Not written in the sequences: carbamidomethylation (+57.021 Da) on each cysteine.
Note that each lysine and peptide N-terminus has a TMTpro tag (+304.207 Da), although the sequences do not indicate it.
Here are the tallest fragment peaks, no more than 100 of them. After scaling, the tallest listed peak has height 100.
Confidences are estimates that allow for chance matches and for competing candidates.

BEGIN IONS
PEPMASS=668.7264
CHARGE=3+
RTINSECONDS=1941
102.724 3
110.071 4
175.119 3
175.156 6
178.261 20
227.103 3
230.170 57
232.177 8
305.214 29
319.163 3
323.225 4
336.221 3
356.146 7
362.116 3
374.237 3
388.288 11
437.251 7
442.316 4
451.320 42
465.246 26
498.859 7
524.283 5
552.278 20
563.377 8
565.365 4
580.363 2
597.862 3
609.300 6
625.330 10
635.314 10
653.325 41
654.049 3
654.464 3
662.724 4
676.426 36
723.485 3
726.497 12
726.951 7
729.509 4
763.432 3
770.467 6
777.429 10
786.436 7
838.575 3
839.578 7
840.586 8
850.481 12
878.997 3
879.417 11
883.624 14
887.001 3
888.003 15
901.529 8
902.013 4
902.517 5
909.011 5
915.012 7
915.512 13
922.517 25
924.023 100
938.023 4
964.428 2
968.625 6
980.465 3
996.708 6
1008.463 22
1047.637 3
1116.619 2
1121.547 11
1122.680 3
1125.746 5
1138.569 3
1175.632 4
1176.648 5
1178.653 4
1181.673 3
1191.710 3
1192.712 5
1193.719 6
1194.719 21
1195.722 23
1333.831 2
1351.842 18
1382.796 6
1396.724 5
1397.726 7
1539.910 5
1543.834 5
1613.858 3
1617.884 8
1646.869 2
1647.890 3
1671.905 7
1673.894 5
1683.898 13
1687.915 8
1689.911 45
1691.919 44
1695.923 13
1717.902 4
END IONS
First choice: CSTPEEIKK [99%]
Calculated monoisotopic mass: 2003.1543 Da
Precursor mass error: +1.5 ppm
Bonds covered: 7 of 8
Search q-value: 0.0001
Protein match: Destrin (Dstn, Q9R0P5)
Observed mass: 2003.157 Da
Residues whose order the peaks leave open: P4-E5
Peaks accounted for: y1 at 451.320, y2 at 883.624, y2^2 at 442.316, y3 at 996.708, y3^2 at 498.859, y4 at 1125.746, y4^2 at 563.377, y6 at 1351.842, y6^2 at 676.426, y7^2 at 726.951, y8^2 at 770.467, b1 at 465.246, b2 at 552.278, b3 at 653.325, b5 at 879.417, b6 at 1008.463, b7 at 1121.547, b8^2 at 777.429, y6-18 at 1333.831, b3-18 at 635.314, a1 at 437.251, a2 at 524.283, a3 at 625.330, a6 at 980.465, p-18^3 at 662.724, internal PEE at 356.146, internal PEEIK at 901.529, whole tag at 305.214

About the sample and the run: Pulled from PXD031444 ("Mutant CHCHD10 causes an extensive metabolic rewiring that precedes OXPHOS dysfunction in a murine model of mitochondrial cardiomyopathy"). Source species: Mus musculus. Sample details: material: heart. The proteins were cleaved with trypsin. The fragmentation method was HCD, and the measurements were made on Orbitrap Fusion Lumos.